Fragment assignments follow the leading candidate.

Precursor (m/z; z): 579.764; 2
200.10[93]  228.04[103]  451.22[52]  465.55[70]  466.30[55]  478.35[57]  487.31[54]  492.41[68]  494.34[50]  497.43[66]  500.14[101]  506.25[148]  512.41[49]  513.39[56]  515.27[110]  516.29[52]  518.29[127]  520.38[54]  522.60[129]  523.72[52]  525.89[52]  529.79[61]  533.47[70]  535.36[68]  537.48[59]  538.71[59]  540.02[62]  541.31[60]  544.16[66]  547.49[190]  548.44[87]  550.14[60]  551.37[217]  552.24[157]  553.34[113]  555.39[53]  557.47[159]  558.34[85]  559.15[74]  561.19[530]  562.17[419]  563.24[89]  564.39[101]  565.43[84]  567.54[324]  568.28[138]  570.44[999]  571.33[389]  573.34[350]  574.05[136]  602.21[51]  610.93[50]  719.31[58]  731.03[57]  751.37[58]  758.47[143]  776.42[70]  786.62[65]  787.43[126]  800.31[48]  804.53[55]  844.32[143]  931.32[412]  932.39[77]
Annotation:
mz,ion
602.21,y5
787.43,y7
844.32,y8
931.32,y9
466.30,y9(2+)
228.04,b2
557.47,b6
751.37,b8
506.25,b10(2+)
200.10,a2
570.44,precursor-18(2+)
932.39,y9 iso1
Possible identities:
- NLSGGQGHIM[Oxidation]E, probability 0.99
Modified residues: oxidation on M10; Molecular formula: C46H75N15O18S; Observed mass: 1157.513 Da; Residues whose order the peaks leave open: N1-L2, G5-Q6, G7-H8, I9-M10

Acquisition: The sample: run type: standard; material: synthetic tryptic peptide pool. Which instrument and fragmentation? Orbitrap Fusion ETD and CID. Fragments were measured at unit resolution, so match them within 0.5 m/z. Sample: chemically synthesised peptides.